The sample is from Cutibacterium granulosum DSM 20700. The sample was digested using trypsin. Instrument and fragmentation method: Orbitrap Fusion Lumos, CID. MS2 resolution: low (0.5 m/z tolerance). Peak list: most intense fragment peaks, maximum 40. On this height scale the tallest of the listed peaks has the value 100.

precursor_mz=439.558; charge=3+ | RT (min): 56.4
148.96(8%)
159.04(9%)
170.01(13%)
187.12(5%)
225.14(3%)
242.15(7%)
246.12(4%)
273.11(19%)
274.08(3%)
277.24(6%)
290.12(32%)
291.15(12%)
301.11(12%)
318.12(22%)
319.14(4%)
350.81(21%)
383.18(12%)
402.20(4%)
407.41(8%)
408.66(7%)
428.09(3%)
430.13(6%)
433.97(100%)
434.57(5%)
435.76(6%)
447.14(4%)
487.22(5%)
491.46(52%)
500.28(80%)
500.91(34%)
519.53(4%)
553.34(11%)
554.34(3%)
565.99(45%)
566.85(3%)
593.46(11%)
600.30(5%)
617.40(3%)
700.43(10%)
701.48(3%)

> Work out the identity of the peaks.
246.12 -> y2, 383.18 -> y3, 553.34 -> y5, 277.24 -> y5^2+, 700.43 -> y6, 350.81 -> y6^2+, 407.41 -> y7^2+, 435.76 -> y8^2+, 500.28 -> y9^2+, 565.99 -> y10^2+, 318.12 -> b2, 447.14 -> b3, 617.40 -> b5, 491.46 -> y9-H2O^2+, 290.12 -> a2, 433.97 -> p-H2O^3+, 159.04 -> imm. W, 554.34 -> y5 iso1, 701.48 -> y6 iso1

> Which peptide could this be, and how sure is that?
WMEGIFGLHAR
How sure: confident, 99%

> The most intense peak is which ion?
The ion observed at m/z 433.97 is p-H2O^3+. It represents the whole peptide after loss of water.

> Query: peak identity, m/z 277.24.
The ion observed at m/z 277.24 is y5^2+. It represents the last 5 residues (GLHAR), charge 2+.

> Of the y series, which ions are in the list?
y2, y3, y5, y6, y7, y8, y9 and y10.